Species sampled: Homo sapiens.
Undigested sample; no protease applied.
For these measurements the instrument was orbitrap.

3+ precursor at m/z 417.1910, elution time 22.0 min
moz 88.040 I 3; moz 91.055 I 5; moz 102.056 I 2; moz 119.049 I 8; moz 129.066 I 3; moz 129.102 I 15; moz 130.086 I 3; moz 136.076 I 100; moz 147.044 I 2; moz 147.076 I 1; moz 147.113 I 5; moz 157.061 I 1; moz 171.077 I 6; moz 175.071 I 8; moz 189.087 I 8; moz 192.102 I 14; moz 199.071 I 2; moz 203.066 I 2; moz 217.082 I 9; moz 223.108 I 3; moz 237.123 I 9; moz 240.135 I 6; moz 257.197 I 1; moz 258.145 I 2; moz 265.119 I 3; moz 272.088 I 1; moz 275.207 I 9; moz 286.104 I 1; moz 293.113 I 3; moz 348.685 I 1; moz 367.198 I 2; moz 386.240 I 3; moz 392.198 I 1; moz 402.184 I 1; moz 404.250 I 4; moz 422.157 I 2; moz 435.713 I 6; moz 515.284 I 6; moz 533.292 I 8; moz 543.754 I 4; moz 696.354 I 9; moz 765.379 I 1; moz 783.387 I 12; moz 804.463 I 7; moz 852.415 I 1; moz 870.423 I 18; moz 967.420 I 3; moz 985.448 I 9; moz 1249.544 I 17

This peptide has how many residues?
The peptide is 10 residues long.

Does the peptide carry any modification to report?
No, there is none to report.

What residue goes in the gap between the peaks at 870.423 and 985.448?
Gap: 115.025 | Match: aspartate (D) | Residue mass: 115.027

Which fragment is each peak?
- 88.04: Imm-D
- 102.06: Imm-E
- 129.10: y1-H2O
- 130.09: y1-NH3
- 136.08: Imm-Y
- 147.08: internal SS-CO
- 147.11: y1
- 157.06: internal SS-H2O
- 175.07: internal SS
- 189.09: internal TD-CO
- 199.07: internal TD-H2O
- 203.07: internal DS
- 217.08: internal TD
- 237.12: a2
- 257.20: y2-H2O
- 258.15: y4-H2O++
- 265.12: b2
- 275.21: y2
- 293.11: internal YE
- 348.69: y5++
- 386.24: y3-H2O
- 392.20: y6++
- 404.25: y3
- 422.16: internal YEE
- 435.71: y7++
- 515.28: y4-H2O
- 533.29: y4
- 543.75: y9++
- 696.35: y5
- 765.38: y6-H2O
- 783.39: y6
- 852.42: y7-H2O
- 870.42: y7
- 985.45: y8

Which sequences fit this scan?
#1 YTDSSYEEKK, 99%

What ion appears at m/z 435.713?
m/z 435.713 is identified as y7++, representing the last 7 residues (SSYEEKK), charge 2+.

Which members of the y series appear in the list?
y1, y2, y3, y4, y5, y6, y7, y8 and y9.